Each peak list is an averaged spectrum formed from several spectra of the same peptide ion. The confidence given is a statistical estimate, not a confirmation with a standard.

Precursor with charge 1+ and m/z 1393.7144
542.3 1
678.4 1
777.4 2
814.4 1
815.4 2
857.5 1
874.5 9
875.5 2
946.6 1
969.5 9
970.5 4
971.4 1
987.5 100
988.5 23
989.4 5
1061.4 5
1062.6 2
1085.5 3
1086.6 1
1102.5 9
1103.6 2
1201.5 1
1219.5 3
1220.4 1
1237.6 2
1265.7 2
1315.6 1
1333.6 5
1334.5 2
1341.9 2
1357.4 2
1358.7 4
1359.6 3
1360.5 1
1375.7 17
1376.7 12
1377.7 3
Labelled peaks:
874.5: y8
987.5: y9
1102.5: y10
969.5: y9-H2O
1375.7: p-H2O
875.5: y8 isotope
970.5: y9-H2O isotope
988.5: y9 isotope
1103.6: y10 isotope
Suggested sequence: KYDIPVVMDSAR
P(correct): 99%
Modifications: none
Bond coverage: 3 of 11
From protein: Tryptophanase (tnaA, P0A853)
Location: 219-230
Residues whose order the peaks leave open: K1-Y2, P5-R12

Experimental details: The sample derives from Escherichia coli. Fragmented using CID. Fragments were measured at unit resolution, so match them within 0.5 m/z.